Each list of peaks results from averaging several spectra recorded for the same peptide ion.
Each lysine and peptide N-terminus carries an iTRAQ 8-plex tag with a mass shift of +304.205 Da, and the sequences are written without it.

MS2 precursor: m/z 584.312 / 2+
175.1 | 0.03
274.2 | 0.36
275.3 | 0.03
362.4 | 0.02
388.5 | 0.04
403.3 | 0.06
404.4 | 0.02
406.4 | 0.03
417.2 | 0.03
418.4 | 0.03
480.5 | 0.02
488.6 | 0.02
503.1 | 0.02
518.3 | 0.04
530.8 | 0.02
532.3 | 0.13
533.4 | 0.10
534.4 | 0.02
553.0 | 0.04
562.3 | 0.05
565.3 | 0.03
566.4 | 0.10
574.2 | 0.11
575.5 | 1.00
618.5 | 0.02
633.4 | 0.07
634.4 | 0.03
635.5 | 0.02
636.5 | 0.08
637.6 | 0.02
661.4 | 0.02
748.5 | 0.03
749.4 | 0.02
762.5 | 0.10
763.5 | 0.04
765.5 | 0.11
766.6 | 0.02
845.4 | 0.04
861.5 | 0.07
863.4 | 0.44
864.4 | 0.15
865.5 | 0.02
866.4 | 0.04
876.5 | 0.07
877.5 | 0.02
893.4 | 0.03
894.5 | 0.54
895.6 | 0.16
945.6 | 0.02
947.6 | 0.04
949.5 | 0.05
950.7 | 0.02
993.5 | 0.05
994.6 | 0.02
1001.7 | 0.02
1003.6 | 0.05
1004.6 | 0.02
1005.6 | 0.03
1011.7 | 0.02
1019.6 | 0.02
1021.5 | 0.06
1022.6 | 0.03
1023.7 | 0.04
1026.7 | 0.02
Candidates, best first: {"TTEEEVR": 0.99}
Modified residues: only the fixed ones | Chemical formula: C41[13C]7H82N13[15N]O19 | Matched intensity: 58% | Protein match: Carbamoyl phosphate synthase arginine-specific large chain, chloroplastic (CARB, Q42601) | Location: 599-605 | Species: Arabidopsis thaliana | Order not shown by the fragments: T2-E3
Identified fragments: {"175.1": "y1", "274.2": "y2", "403.3": "y3", "404.4": "y3 M+1", "406.4": "b1", "532.3": "y4", "575.5": "parent-H2O++", "636.5": "b3", "637.6": "b3 M+1", "762.5": "y6", "763.5": "y6 M+1", "765.5": "b4", "766.6": "b4 M+1", "876.5": "b5-H2O", "877.5": "b5-H2O M+1", "894.5": "b5", "895.6": "b5 M+1", "993.5": "b6", "994.6": "b6 M+1"}

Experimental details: The origin of the sample is Arabidopsis thaliana. Fragmentation = CID. Expect fragment mass errors of up to 0.5 m/z.